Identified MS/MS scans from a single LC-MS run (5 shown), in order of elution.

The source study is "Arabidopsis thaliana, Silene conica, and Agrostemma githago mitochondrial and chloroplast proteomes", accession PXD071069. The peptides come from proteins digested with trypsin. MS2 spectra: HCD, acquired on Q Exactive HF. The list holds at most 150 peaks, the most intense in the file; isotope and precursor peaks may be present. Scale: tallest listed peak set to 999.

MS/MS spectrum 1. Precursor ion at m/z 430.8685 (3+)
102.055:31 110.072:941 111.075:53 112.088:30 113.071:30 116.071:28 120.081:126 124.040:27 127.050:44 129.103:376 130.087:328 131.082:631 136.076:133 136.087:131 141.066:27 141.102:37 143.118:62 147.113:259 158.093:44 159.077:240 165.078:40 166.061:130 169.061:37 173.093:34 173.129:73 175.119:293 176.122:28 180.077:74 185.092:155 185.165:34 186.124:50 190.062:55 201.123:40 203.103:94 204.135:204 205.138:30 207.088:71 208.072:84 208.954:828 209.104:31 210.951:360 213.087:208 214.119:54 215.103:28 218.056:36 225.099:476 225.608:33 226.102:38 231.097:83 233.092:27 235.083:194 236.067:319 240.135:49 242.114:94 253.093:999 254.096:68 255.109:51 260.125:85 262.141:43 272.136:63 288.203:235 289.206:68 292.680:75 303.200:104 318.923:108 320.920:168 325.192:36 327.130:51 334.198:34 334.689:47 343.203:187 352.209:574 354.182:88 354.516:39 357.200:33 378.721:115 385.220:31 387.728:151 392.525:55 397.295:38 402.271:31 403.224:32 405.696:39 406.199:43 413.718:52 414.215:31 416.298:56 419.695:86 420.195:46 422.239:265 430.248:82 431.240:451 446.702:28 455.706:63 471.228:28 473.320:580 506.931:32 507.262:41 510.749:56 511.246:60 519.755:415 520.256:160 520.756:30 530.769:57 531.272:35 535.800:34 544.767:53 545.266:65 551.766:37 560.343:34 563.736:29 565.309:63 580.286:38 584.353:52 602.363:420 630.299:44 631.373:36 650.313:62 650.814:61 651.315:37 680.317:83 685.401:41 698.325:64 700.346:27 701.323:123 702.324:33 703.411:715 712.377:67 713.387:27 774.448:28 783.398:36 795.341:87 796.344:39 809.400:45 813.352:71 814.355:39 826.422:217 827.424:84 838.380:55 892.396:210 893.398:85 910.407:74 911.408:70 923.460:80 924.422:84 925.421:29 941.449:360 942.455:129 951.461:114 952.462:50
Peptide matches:
1. DHPDNFRFDK | 99%
Peaks accounted for: 253.093 -> b2; 110.072 -> immonium H; 225.099 -> a2; 519.755 -> y8++; 129.103 -> y1-H2O; 941.449 -> y7; 130.087 -> y1-NH3; 147.113 -> y1; 826.422 -> y6; 235.083 -> b2-H2O; 520.256 -> y8++ isotope; 942.455 -> y7 isotope; 120.081 -> immonium F; 924.422 -> y7-NH3; 827.424 -> y6 isotope; 254.096 -> b2 isotope; 712.377 -> y5; 565.309 -> y4; 511.246 -> y8-NH3++; 510.749 -> y8-H2O++; 392.525 -> y9+++; 111.075 -> immonium H isotope; 413.718 -> y6++; 327.130 -> PDN internal; 809.400 -> y6-NH3; 630.299 -> PDNFR internal; 127.050 -> b2++; 262.141 -> y2; 226.102 -> a2 isotope; 112.088 -> immonium R-NH3; 520.756 -> y8++ 2nd isotope; 925.421 -> y7-NH3 isotope; 563.736 -> b9-H2O++; 471.228 -> y7++; 233.092 -> b4++

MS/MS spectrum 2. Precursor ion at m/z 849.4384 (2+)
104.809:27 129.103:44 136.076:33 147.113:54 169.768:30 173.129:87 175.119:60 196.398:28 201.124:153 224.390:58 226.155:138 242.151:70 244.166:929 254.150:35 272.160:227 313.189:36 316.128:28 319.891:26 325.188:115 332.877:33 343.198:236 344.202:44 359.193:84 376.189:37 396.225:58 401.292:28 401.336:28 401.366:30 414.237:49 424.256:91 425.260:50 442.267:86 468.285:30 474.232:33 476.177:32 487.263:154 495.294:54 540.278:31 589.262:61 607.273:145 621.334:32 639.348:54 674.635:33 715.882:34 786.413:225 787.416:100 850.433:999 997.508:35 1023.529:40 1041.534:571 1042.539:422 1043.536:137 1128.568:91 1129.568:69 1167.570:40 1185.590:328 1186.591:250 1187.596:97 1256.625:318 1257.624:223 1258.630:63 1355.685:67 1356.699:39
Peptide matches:
1. TVAAVAGSPGTPTTPGSAR | 90%
Peaks accounted for: 244.166 -> a3; 1041.534 -> y11; 1042.539 -> y11 isotope; 1185.590 -> y13; 1256.625 -> y14; 1186.591 -> y13 isotope; 343.198 -> b4; 272.160 -> b3; 786.413 -> y8; 1257.624 -> y14 isotope; 487.263 -> y5; 201.124 -> b2; 1043.536 -> y11 2nd isotope; 325.188 -> b4-H2O; 787.416 -> y8 isotope; 1187.596 -> y13 2nd isotope; 424.256 -> b5-H2O; 1128.568 -> y12; 173.129 -> a2; 442.267 -> b5; 242.151 -> VAA internal; 1129.568 -> y12 isotope; 1355.685 -> y15; 1258.630 -> y14 2nd isotope; 175.119 -> y1; 495.294 -> b6-H2O; 639.348 -> b8-H2O; 425.260 -> b5-H2O isotope; 344.202 -> b4 isotope; 1167.570 -> y13-H2O; 1023.529 -> y11-H2O; 1356.699 -> y15 isotope; 313.189 -> AAVA internal; 254.150 -> b3-H2O

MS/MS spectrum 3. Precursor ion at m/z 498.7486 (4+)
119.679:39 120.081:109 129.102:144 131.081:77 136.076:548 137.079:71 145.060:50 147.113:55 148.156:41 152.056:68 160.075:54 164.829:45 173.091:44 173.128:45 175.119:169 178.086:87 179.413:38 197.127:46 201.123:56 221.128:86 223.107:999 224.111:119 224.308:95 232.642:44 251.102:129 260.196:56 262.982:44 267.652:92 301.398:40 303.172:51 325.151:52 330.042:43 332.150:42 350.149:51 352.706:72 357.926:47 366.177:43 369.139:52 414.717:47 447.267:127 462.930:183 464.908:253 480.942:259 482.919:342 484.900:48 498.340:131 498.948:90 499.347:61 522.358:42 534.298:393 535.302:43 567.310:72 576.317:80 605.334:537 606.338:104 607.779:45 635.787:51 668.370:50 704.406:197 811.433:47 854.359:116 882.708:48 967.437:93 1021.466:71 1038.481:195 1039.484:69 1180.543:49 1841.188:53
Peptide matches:
1. SYSGNETHLDLAVASGSKR | 90%
Peaks accounted for: 223.107 -> a2; 136.076 -> immonium Y; 605.334 -> y6; 534.298 -> y5; 704.406 -> y7; 175.119 -> y1; 251.102 -> b2; 447.267 -> y4; 224.111 -> a2 isotope; 606.338 -> y6 isotope; 267.652 -> y5++; 352.706 -> y7++; 137.079 -> immonium Y isotope; 635.787 -> b12-H2O++; 303.172 -> y6++; 145.060 -> SG internal; 535.302 -> y5 isotope; 366.177 -> HLD internal

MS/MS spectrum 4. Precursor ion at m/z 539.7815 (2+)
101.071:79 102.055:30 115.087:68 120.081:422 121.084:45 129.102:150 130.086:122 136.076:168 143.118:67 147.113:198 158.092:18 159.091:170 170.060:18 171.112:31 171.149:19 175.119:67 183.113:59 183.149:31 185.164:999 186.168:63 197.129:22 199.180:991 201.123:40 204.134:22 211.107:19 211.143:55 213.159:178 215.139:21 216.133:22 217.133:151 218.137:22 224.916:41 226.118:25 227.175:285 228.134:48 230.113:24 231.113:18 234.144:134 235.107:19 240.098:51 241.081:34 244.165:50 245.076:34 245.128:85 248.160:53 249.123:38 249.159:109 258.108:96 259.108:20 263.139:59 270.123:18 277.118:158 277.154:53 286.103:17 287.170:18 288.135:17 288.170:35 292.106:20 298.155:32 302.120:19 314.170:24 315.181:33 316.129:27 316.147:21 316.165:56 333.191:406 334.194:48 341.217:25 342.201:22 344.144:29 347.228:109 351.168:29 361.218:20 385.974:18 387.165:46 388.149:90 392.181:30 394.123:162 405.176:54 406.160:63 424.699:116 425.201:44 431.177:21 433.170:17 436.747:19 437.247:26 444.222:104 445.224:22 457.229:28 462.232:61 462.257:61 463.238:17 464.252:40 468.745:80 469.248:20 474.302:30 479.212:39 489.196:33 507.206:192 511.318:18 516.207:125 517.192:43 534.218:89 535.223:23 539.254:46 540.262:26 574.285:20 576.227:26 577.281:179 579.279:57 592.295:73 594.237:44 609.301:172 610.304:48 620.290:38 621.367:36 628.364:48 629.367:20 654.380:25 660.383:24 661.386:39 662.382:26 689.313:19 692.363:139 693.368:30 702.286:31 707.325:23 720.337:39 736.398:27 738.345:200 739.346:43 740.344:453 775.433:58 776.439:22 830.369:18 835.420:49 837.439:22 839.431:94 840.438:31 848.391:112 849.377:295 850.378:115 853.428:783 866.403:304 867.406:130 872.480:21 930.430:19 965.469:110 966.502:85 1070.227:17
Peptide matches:
1. LVQEFEWK | 99%
Peaks accounted for: 185.164 -> a2; 120.081 -> immonium F; 333.191 -> y2; 866.403 -> y6; 849.377 -> y6-NH3; 738.345 -> y5; 147.113 -> y1; 213.159 -> b2; 609.301 -> y4; 159.091 -> immonium W; 129.102 -> y1-H2O; 867.406 -> y6 isotope; 130.086 -> y1-NH3; 424.699 -> y6-H2O++; 850.378 -> y6-NH3 isotope; 848.391 -> y6-H2O; 965.469 -> y7; 444.222 -> y3-H2O; 388.149 -> EFE-H2O internal; 534.218 -> QEFE internal; 101.071 -> immonium Q; 406.160 -> EFE internal; 186.168 -> a2 isotope; 462.232 -> y3; 316.165 -> y2-NH3; 405.176 -> QEF internal; 334.194 -> y2 isotope; 610.304 -> y4 isotope; 387.165 -> QEF-H2O internal; 121.084 -> immonium F isotope; 425.201 -> y6-H2O++ isotope; 739.346 -> y5 isotope; 720.337 -> y5-H2O; 315.181 -> y2-H2O; 102.055 -> immonium E; 341.217 -> b3; 535.223 -> QEFE internal isotope; 445.224 -> y3-H2O isotope; 463.238 -> y3 isotope

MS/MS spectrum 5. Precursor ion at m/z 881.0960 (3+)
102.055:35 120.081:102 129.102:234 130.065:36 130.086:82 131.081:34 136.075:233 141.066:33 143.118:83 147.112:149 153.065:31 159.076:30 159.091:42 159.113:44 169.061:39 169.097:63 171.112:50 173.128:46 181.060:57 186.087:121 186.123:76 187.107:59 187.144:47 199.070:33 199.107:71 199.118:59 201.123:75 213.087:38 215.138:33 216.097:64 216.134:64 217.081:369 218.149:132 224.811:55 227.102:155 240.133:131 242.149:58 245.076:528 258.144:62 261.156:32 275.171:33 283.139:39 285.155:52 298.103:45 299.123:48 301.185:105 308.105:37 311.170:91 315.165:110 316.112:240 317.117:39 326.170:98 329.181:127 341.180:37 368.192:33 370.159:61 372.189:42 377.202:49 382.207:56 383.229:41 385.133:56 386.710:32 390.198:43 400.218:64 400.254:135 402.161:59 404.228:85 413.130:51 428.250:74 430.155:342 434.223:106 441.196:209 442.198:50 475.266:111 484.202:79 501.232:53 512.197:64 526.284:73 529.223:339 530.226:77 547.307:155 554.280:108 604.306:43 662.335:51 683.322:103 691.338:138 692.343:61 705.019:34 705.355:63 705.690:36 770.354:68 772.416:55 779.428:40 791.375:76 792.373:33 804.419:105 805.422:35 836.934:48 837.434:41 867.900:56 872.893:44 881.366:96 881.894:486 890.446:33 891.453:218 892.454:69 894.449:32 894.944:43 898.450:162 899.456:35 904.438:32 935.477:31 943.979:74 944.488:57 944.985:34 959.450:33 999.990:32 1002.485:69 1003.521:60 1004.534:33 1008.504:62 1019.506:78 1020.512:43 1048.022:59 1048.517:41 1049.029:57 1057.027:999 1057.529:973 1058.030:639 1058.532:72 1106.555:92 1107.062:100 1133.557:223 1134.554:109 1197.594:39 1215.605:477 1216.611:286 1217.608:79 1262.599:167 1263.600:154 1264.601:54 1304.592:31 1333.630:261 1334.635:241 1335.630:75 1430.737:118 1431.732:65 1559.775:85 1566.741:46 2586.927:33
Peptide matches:
1. DEANVPEVDLESKPDLVEDLGTEK | 99%
Peaks accounted for: 1057.027 -> y19++; 1057.529 -> y19++ isotope; 1058.030 -> y19++ 2nd isotope; 245.076 -> b2; 1215.605 -> y11; 217.081 -> a2; 430.155 -> b4; 529.223 -> b5; 1216.611 -> y11 isotope; 316.112 -> b3; 129.102 -> y1-H2O; 441.196 -> PEVD internal; 547.307 -> y5; 227.102 -> PE internal; 147.112 -> y1; 186.087 -> AN internal; 1430.737 -> y13; 554.280 -> PEVDL internal; 434.223 -> y4; 683.322 -> PEVDLE internal; 1107.062 -> y20++ isotope; 326.170 -> VPE internal; 1106.555 -> y20++; 311.170 -> NVP internal; 1559.775 -> y14; 143.118 -> LG-CO internal; 130.086 -> y1-NH3; 1217.608 -> y11 2nd isotope; 530.226 -> b5 isotope; 791.375 -> y7; 943.979 -> y17++; 1058.532 -> y19++ 3rd isotope; 199.107 -> PE-CO internal; 1431.732 -> y13 isotope; 216.134 -> SK internal; 512.197 -> b5-NH3; 258.144 -> y2-H2O; 1008.504 -> y18++; 1003.521 -> y9; 1048.022 -> y19-H2O++; 402.161 -> a4; 944.488 -> y17++ isotope; 867.900 -> b16-NH3++; 382.207 -> ANVP internal; 501.232 -> a5; 285.155 -> ANV internal; 662.335 -> y6; 413.130 -> b4-NH3; 442.198 -> PEVD internal isotope; 171.112 -> LG internal; 377.202 -> y3; 836.934 -> y15++; 298.103 -> b3-H2O; 894.944 -> y16++ isotope; 837.434 -> y15++ isotope; 1048.517 -> y19-H2O++ isotope; 317.117 -> b3 isotope; 1197.594 -> y11-H2O; 213.087 -> PD internal; 341.180 -> KPD internal; 102.055 -> immonium E; 131.081 -> GT-CO internal; 944.985 -> y17++ 2nd isotope; 141.066 -> GT-H2O internal; 890.446 -> y8; 792.373 -> y7 isotope; 999.990 -> y18-NH3++; 894.449 -> y16++; 159.076 -> GT internal